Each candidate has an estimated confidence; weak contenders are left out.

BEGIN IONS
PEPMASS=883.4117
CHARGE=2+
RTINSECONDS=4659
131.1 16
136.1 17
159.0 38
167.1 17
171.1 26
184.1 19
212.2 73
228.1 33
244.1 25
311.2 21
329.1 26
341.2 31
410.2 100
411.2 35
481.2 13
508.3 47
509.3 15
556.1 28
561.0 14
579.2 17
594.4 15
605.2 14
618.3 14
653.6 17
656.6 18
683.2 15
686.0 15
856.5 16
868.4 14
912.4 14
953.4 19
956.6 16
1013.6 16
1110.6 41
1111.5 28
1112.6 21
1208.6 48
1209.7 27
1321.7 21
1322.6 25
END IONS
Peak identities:
244.1,y2
411.2,y3
508.3,y4
579.2,y5
953.4,y9
1111.5,y11
1208.6,y12
1322.6,y13
159.0,b2
410.2,y4-H3PO4
481.2,y5-H3PO4
594.4,y6-H3PO4
1013.6,y11-H3PO4
1110.6,y12-H3PO4
1321.7,y14-H3PO4
228.1,b3-H2O
329.1,b4-H2O
131.1,a2
556.1,y12-H3PO4++ or y11++
509.3,y4 isotope
1112.6,y11 isotope
1209.7,y12 isotope
Assignment: SASTPNPSASSSLAPS[+79.9663]PK (0.99)
Modifications: phosphorylation on S16; Elemental formula: C70H117N20O31P; Explained intensity: 64%; Bonds covered: 9 of 17; Species: Saccharomyces cerevisiae; Neutral mass: 1764.809 Da; Stretches of unproven order: S1-A2, S3-P5, S8-A9, S10-L13, P17-K18

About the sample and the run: Sample: Saccharomyces cerevisiae. The digest was prepared with trypsin. Instrument used: Orbitrap Fusion Lumos. Fragment masses are of low resolution, good to about 0.5 m/z.